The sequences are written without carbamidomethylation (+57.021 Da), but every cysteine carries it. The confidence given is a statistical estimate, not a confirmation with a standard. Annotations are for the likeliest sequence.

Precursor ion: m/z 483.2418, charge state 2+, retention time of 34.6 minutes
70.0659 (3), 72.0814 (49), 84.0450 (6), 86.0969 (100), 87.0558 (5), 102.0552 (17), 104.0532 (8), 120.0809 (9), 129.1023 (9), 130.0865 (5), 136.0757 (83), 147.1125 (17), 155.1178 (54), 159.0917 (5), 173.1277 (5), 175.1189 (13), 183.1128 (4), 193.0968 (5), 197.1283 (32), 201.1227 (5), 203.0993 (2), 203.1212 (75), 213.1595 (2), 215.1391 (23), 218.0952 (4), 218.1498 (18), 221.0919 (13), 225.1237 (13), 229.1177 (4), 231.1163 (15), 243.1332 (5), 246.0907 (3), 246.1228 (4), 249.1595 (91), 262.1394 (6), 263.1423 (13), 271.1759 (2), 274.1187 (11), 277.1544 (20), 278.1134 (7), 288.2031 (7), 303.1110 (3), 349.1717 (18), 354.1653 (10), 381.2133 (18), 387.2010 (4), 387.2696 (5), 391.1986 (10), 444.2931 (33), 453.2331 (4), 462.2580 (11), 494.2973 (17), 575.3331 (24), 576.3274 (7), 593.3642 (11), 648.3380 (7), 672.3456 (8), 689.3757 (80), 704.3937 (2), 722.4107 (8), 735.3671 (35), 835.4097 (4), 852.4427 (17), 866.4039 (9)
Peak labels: [(147.1125, "y1"), (262.1394, "y2"), (349.1717, "y3"), (462.2580, "y4"), (648.3380, "y5"), (735.3671, "y6"), (866.4039, "y7"), (231.1163, "b2"), (129.1023, "y1-18"), (130.0865, "y1-17"), (203.1212, "a2"), (387.2010, "SWL internal"), (72.0814, "imm V"), (86.0969, "imm L/I"), (104.0532, "imm M"), (159.0917, "imm W")]
Best match: VMSWLSDK
Confidence in the match: 0.99
Formula: C43H68N10O13S; Mass error: +0.3 ppm; Intensity explained: 33%; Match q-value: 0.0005; Neutral mass: 964.469 Da; Residues whose order the peaks leave open: none
Probable co-eluting peptide: ELEVLYAK/2 at m/z 482.77, with y2 218.1498, b2 243.1332, y3 381.2133, y4 494.2973, y5 593.3642, y6 722.4107

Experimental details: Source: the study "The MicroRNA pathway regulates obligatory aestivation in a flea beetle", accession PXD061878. Sample organism: Psylliodes chrysocephalus. Proteins were proteolysed with trypsin. MS instrument: Q Exactive | fragmentation: HCD.